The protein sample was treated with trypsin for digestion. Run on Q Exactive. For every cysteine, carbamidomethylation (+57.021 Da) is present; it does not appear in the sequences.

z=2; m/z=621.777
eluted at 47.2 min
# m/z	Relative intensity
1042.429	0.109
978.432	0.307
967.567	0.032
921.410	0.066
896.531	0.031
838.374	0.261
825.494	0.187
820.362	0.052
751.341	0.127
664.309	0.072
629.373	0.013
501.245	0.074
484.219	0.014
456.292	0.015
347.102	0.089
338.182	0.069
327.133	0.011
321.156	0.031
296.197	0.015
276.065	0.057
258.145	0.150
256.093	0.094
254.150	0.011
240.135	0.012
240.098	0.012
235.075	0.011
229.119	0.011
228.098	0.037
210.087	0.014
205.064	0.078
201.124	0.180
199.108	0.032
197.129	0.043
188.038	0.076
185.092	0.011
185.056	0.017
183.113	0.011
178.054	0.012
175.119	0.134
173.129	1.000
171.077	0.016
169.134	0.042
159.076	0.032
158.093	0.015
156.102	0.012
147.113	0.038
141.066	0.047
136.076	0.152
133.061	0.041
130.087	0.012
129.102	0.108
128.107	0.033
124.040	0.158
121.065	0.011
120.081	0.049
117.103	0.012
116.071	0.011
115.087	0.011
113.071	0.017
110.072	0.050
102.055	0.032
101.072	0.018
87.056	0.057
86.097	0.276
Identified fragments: 173.129 = a2; 978.432 = y8-CH4SO; 86.097 = L/I immonium; 838.374 = y6; 201.124 = b2; 136.076 = Y immonium; 258.145 = b3; 175.119 = y1; 751.341 = y5; 1042.429 = y8; 205.064 = int. GM(ox); 501.245 = y3; 664.309 = y4; 338.182 = y2; 921.410 = y7-CH4SO; 820.362 = y6-H2O; 321.156 = y2-NH3; 158.093 = y1-NH3; 484.219 = y3-NH3; 240.135 = b3-H2O; 327.133 = int. YY; 183.113 = b2-H2O; 235.075 = int. M(ox)S
Peptide candidates:
1. SLGM(ox)SSYYYR - 99%
Modifications: oxidation on M4; Molecular formula: C55H79N13O18S; Theoretical neutral mass: 1241.5387 Da; Cleavages seen: 8 of 9; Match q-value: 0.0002; Residues whose order the peaks leave open: S1-L2